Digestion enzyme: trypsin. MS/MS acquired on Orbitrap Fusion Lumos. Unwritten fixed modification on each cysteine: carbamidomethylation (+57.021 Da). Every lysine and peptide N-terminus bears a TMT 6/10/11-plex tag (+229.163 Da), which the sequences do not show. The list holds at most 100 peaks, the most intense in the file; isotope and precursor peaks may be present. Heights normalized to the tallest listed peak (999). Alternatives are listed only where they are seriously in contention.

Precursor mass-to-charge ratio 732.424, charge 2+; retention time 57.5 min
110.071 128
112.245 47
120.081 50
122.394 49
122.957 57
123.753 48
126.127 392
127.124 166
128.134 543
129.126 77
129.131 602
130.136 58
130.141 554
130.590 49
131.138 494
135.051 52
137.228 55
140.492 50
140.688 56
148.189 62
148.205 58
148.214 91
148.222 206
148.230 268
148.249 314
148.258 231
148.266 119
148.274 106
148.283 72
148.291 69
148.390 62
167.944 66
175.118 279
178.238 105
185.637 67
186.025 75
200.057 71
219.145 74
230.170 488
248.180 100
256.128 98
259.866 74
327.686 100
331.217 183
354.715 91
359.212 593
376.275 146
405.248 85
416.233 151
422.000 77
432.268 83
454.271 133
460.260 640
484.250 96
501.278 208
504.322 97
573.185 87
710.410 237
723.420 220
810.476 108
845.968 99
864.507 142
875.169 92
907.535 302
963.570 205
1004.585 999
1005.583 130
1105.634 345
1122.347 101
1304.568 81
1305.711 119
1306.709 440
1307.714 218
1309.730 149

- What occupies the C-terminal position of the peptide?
  R, that is, arginine.

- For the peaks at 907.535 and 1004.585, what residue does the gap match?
  Difference 97.050, in line with proline (P) (residue mass 97.053).

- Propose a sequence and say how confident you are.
  ETPPPLVPSAAR, probability 99%

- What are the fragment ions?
  126.13,reporter ion
127.12,reporter ion
128.13,reporter ion
129.13,reporter ion
129.13,reporter ion
130.14,reporter ion
130.14,reporter ion
131.14,reporter ion
175.12,y1
230.17,intact tag
256.13,int. PSA
331.22,a1
359.21,b1
405.25,int. PPPL
432.27,a2
454.27,y9 2+
460.26,b2
484.25,y5-NH3
501.28,y5
723.42,precursor-H2O 2+
810.48,y8
864.51,b6
907.54,y9
963.57,b7
1004.59,y10
1005.58,y10 isotope
1105.63,y11

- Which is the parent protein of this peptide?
  Methylosome protein WDR77 (WDR77, A0ABI7YZT5), residues 4 to 15.

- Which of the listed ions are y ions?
  y1, y5, y8, y9, y10 and y11.

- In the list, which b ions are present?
  b1, b2, b6 and b7.